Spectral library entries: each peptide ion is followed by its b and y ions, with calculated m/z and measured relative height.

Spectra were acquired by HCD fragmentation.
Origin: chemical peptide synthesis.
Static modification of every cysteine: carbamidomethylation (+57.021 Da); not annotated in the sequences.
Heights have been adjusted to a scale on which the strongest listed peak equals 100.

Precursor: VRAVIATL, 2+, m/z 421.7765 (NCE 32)
132.102 | 56.0 "y1"; 233.150 | 38.0 "y2"; 256.177 | 5.0 "b2"; 327.214 | 6.0 "b3"; 356.229 | 4.0 "b7^2"; 426.282 | 43.0 "b4"; 539.366 | 66.0 "b5"; 610.404 | 100.0 "b6";
711.451 | 29.0 "b7"

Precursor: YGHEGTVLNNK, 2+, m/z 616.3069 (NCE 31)
147.113 | 10.0 "y1"; 221.092 | 2.0 "b2"; 261.156 | 23.0 "y2"; 323.135 | 8.0 "b6^2"; 358.151 | 42.0 "b3"; 375.199 | 24.0 "y3"; 487.194 | 27.0 "b4"; 488.283 | 18.0 "y4";
506.265 | 100.0 "y9^2"; 534.775 | 33.0 "y10^2"; 543.254 | 1.0 "b10^2"; 544.215 | 6.0 "b5"; 587.351 | 7.0 "y5"; 645.263 | 10.0 "b6"; 688.399 | 7.0 "y6"; 744.331 | 20.0 "b7";
745.420 | 44.0 "y7"; 857.415 | 21.0 "b8"; 874.463 | 41.0 "y8"; 971.458 | 10.0 "b9"; 1011.522 | 3.0 "y9"; 1085.501 | 4.0 "b10"

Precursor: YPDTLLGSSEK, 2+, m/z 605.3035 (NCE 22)
147.113 | 5.0 "y1"; 261.123 | 19.0 "b2"; 363.187 | 1.0 "y3"; 376.150 | 8.0 "b3"; 450.219 | 2.0 "y4"; 475.245 | 2.0 "y9^2"; 477.198 | 6.0 "b4"; 507.241 | 25.0 "y5";
523.772 | 100.0 "y10^2"; 590.282 | 13.0 "b5"; 620.325 | 25.0 "y6"; 703.366 | 13.0 "b6"; 733.409 | 11.0 "y7"; 760.388 | 1.0 "b7"; 834.457 | 11.0 "y8"; 949.484 | 41.0 "y9";
1046.536 | 23.0 "y10"; 1063.494 | 4.0 "b10"

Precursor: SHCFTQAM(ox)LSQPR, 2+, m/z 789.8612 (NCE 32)
175.119 | 3.0 "y1"; 225.098 | 100.0 "b2"; 272.172 | 17.0 "y2"; 385.129 | 33.0 "b3"; 400.230 | 4.0 "y3"; 487.262 | 8.0 "y4"; 532.197 | 6.0 "b4"; 600.346 | 6.0 "y5";
633.245 | 4.0 "b5"; 746.345 | 5.0 "y12^2"; 747.382 | 6.0 "y6"; 761.304 | 3.0 "b6"; 818.419 | 6.0 "y7"; 832.341 | 3.0 "b7"; 946.477 | 7.0 "y8"; 979.376 | 2.0 "b8";
1047.525 | 11.0 "y9"; 1194.594 | 10.0 "y10"; 1307.551 | 3.0 "b11"; 1354.624 | 15.0 "y11"

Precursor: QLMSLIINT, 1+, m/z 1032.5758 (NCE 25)
234.108 | 5.0 "y2"; 242.150 | 13.0 "b2"; 347.193 | 4.0 "y3"; 373.190 | 14.0 "b3"; 460.222 | 10.0 "b4"; 573.307 | 51.0 "b5"; 660.393 | 5.0 "y6"; 686.391 | 100.0 "b6";
791.433 | 4.0 "y7"; 799.475 | 48.0 "b7"; 913.518 | 67.0 "b8"

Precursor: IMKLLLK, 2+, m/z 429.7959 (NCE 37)
147.113 | 92.0 "y1"; 245.132 | 10.0 "b2"; 260.197 | 74.0 "y2"; 307.734 | 2.0 "y5^2"; 373.227 | 54.0 "b3"; 373.281 | 76.0 "y3"; 486.311 | 64.0 "b4"; 486.365 | 67.0 "y4";
599.395 | 46.0 "b5"; 614.460 | 100.0 "y5"; 712.479 | 1.0 "b6"; 745.500 | 92.0 "y6"

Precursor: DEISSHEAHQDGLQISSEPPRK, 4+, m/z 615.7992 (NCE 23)
147.113 | 2.0 "y1"; 245.077 | 48.0 "b2"; 249.163 | 25.0 "y4^2"; 357.201 | 8.0 "y6^2"; 358.161 | 9.0 "b3"; 400.267 | 4.0 "y3"; 400.717 | 15.0 "y7^2"; 445.193 | 4.0 "b4";
457.259 | 5.0 "y8^2"; 497.319 | 63.0 "y4"; 503.715 | 9.0 "b9^2"; 516.562 | 10.0 "b14^3"; 521.288 | 4.0 "y9^2"; 531.278 | 3.0 "y14^3"; 554.257 | 7.0 "b15^3"; 554.957 | 12.0 "y15^3";
567.744 | 7.0 "b10^2"; 583.268 | 23.0 "b16^3"; 606.341 | 5.0 "y11^2"; 612.278 | 10.0 "b17^3"; 625.258 | 11.0 "b11^2"; 626.362 | 11.0 "y5"; 643.657 | 9.0 "y17^3"; 653.768 | 6.0 "b12^2";
663.854 | 8.0 "y12^2"; 672.668 | 20.0 "y18^3"; 701.679 | 100.0 "y19^3"; 710.310 | 18.0 "b13^2"; 713.394 | 36.0 "y6"; 739.373 | 65.0 "y20^3"; 772.028 | 3.0 "b21^3"; 774.340 | 79.0 "b14^2";
796.413 | 3.0 "y14^2"; 798.326 | 7.0 "b7"; 800.426 | 30.0 "y7"; 830.882 | 25.0 "b15^2"; 869.364 | 2.0 "b8"; 874.398 | 12.0 "b16^2"; 913.510 | 5.0 "y8"; 917.914 | 3.0 "b17^2";
982.435 | 10.0 "b18^2"; 1006.422 | 3.0 "b9"

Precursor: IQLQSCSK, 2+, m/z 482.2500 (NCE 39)
147.113 | 13.0 "y1"; 234.145 | 44.0 "y2"; 242.150 | 83.0 "b2"; 355.234 | 3.0 "b3"; 394.175 | 44.0 "y3"; 481.208 | 100.0 "y4"; 609.266 | 27.0 "y5"; 722.350 | 61.0 "y6";
850.409 | 8.0 "y7"

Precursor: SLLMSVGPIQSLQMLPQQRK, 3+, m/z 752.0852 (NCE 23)
201.123 | 30.0 "b2"; 314.207 | 41.0 "b3"; 445.248 | 7.0 "b4"; 532.280 | 5.0 "b5"; 631.348 | 4.0 "b6"; 656.384 | 6.0 "y5"; 678.874 | 2.0 "y11^2"; 688.370 | 2.0 "b7";
783.943 | 29.0 "y13^2"; 812.454 | 100.0 "y14^2"; 861.988 | 33.0 "y15^2"; 905.504 | 86.0 "y16^2"; 971.024 | 57.0 "y17^2"; 1027.566 | 22.0 "y18^2"; 1028.567 | 19.0 "y8"

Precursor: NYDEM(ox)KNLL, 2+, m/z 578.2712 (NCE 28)
132.102 | 30.0 "y1"; 245.186 | 20.0 "y2"; 278.114 | 57.0 "b2"; 393.140 | 12.0 "b3"; 399.160 | 5.0 "b6^2"; 456.182 | 23.0 "b7^2"; 487.324 | 13.0 "y4"; 512.724 | 23.0 "b8^2";
521.250 | 11.0 "y8^2"; 522.183 | 5.0 "b4"; 634.359 | 13.0 "y5"; 763.402 | 22.0 "y6"; 797.313 | 29.0 "b6"; 878.429 | 100.0 "y7"; 911.356 | 71.0 "b7"; 1024.440 | 26.0 "b8";
1041.492 | 6.0 "y8"

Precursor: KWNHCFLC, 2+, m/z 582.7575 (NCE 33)
179.048 | 100.0 "y1"; 283.645 | 1.0 "b4^2"; 292.133 | 26.0 "y2"; 315.182 | 2.0 "b2"; 363.661 | 17.0 "b5^2"; 429.224 | 1.0 "b3"; 437.195 | 24.0 "b6^2"; 439.201 | 2.0 "y3";
493.737 | 10.0 "b7^2"; 566.283 | 8.0 "b4"; 599.232 | 2.0 "y4"; 726.314 | 5.0 "b5"; 736.291 | 3.0 "y5"; 850.333 | 1.0 "y6"; 873.382 | 7.0 "b6"; 986.466 | 5.0 "b7";
1036.413 | 1.0 "y7"

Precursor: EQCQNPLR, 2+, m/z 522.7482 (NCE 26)
175.119 | 24.0 "y1"; 258.108 | 14.0 "b2"; 288.203 | 6.0 "y2"; 385.256 | 100.0 "y3"; 394.198 | 36.0 "y6^2"; 418.139 | 2.0 "b3"; 458.227 | 4.0 "y7^2"; 499.299 | 51.0 "y4";
627.357 | 35.0 "y5"; 660.241 | 3.0 "b5"; 787.388 | 66.0 "y6"

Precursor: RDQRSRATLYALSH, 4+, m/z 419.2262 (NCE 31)
156.077 | 84.0 "y1"; 243.109 | 24.0 "y2"; 267.148 | 1.0 "b6^3"; 272.135 | 100.0 "b2"; 278.651 | 2.0 "b4^2"; 295.650 | 1.0 "y5^2"; 324.509 | 2.0 "b8^3"; 356.193 | 5.0 "y3";
362.204 | 2.0 "b9^3"; 416.558 | 13.0 "b10^3"; 425.570 | 1.0 "y11^3"; 427.230 | 10.0 "y4"; 440.237 | 24.0 "b11^3"; 468.257 | 49.0 "y12^3"; 477.932 | 5.0 "b12^3"; 506.943 | 7.0 "b13^3";
542.802 | 5.0 "b9^2"; 559.801 | 1.0 "y10^2"; 590.293 | 4.0 "y5"; 624.334 | 30.0 "b10^2"; 637.852 | 5.0 "y11^2"; 659.852 | 26.0 "b11^2"; 716.394 | 5.0 "b12^2"